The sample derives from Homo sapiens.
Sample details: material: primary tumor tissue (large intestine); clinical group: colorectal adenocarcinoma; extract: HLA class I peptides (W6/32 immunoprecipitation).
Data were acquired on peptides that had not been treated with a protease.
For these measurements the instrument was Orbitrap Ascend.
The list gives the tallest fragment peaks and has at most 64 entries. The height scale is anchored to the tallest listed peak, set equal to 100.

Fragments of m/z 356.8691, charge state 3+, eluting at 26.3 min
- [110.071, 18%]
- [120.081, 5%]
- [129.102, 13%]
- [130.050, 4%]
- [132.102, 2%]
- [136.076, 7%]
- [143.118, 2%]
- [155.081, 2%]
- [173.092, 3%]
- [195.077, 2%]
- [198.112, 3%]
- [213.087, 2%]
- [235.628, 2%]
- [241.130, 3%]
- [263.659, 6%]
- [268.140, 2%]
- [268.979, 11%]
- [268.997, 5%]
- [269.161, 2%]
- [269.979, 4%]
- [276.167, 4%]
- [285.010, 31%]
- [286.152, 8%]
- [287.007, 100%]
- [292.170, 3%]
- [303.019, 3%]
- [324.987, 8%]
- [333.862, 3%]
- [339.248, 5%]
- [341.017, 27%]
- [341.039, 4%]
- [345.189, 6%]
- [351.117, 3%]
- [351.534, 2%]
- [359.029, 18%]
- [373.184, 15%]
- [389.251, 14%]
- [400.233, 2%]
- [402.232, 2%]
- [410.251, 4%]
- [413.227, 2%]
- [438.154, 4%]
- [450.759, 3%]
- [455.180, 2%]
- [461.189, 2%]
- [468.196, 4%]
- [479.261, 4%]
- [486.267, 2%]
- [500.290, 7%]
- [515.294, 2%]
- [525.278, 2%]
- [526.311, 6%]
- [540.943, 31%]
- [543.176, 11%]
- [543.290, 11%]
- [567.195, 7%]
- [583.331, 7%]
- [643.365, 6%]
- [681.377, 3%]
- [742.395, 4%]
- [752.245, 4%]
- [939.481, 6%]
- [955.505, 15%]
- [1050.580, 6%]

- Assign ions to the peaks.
  132.102	y1
389.251	y3
526.311	y4
263.659	y4^2
583.331	y5
292.170	y5^2
286.152	b2
373.184	b3
486.267	b4
543.290	b5
268.140	b2-H2O
525.278	b5-H2O
345.189	a3
515.294	a5
110.071	immonium H

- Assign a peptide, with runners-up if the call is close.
  RESLGHTRL (very high, 99%)

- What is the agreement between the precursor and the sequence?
  The m/z calculates to 356.8685, so the error is +1.8 ppm.

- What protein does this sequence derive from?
  Nucleosome-remodeling factor subunit BPTF (BPTF, Q12830), residues 967 to 975.

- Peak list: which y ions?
  y1, y3, y4 and y5.

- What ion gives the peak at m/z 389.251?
  m/z 389.251 is assigned as y3, that is, the last 3 residues (TRL), charge 1+.